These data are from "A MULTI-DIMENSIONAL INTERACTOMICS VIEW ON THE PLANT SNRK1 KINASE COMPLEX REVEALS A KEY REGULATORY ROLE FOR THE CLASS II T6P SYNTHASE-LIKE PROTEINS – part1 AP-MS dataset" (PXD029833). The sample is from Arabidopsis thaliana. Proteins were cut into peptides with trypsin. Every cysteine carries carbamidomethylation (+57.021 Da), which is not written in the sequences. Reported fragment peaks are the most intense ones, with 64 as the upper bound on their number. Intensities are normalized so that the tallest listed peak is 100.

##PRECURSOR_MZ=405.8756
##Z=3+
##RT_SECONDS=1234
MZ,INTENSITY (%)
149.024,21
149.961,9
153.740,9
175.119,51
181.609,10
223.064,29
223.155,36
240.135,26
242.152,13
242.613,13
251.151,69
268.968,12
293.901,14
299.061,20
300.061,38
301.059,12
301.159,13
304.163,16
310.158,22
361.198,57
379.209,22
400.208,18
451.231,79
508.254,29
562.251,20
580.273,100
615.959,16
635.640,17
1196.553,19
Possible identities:
1) HLQEKEFER 99%
Modifications: none; Theoretical neutral mass: 1214.6044 Da; Mass error: +0.5 ppm; Order not shown by the fragments: H1-L2
Matched peaks:
175.119	y1
223.155	a2
242.152	int(LQ)
251.151	b2
304.163	y2
361.198	b3-H2O
379.209	b3
451.231	y3
508.254	b4
580.273	y4